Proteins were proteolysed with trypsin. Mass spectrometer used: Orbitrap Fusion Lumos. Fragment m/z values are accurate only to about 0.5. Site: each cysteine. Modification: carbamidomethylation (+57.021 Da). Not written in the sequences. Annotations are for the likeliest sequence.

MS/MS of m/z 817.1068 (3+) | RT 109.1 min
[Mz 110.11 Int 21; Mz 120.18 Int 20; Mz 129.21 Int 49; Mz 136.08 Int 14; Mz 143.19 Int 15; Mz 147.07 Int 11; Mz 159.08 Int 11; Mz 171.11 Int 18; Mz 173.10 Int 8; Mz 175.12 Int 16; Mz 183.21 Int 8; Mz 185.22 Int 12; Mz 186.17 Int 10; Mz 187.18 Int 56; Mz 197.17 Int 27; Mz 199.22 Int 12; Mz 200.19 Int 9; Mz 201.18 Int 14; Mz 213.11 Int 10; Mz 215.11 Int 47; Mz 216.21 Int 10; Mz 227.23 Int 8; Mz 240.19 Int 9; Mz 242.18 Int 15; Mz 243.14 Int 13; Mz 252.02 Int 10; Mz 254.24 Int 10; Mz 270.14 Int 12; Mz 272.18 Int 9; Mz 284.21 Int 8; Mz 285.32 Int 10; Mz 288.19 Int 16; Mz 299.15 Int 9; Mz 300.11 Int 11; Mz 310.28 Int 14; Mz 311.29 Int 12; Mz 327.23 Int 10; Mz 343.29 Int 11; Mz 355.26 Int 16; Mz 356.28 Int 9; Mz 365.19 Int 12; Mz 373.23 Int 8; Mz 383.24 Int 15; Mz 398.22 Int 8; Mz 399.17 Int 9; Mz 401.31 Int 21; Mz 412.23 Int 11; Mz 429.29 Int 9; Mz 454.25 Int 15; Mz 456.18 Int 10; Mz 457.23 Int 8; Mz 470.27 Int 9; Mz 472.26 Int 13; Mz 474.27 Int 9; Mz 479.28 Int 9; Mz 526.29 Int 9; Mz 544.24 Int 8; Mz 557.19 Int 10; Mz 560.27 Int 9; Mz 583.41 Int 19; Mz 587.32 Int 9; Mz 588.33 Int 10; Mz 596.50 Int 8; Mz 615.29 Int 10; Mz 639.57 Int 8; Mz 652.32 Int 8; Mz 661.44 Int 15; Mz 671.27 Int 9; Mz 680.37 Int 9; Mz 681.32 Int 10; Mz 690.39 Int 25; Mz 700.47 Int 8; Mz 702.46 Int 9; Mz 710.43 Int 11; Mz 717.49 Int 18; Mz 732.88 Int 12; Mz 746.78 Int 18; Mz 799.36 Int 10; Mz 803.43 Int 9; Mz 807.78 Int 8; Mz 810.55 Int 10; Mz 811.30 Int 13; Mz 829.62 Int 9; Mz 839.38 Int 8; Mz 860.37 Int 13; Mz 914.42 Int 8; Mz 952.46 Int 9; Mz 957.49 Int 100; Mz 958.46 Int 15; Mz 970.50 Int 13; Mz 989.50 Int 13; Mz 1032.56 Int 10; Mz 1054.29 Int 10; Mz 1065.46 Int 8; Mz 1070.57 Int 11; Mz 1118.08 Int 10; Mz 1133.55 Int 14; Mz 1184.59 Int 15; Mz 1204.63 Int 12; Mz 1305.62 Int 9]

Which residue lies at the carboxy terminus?
Arginine, i.e. R.

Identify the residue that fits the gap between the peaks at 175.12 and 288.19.
A difference of 113.07 is observed; it matches leucine or isoleucine (L/I), residue mass 113.08.

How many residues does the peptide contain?
21 residues long.

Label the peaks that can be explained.
mz,ion
175.12,y1+ +R
288.19,y2+ +L
401.31,y3+ +I
615.29,y5+ +VD
702.46,y6+ +S
803.43,y7+ +T
860.37,y8+ +G
957.49,y9+ +P
1070.57,y10+ +L
1184.59,y11+ +N
661.44,y12++ +H
989.50,y17++
1054.29,y18++ +E
1118.08,y19++ +K
215.11,b2+ +TL
343.29,b3+ +K
472.26,b4+ +E
690.39,b11++
746.78,b12++ +L
270.14,y2-H2O+
383.24,y3-H2O+
454.25,b4-H2O+
187.18,a2+
110.11,Imm-H
159.08,Imm-W
958.46,y9+ isotope

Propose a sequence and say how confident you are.
- TLKELEDWLHNLPGTSVDILR | 0.99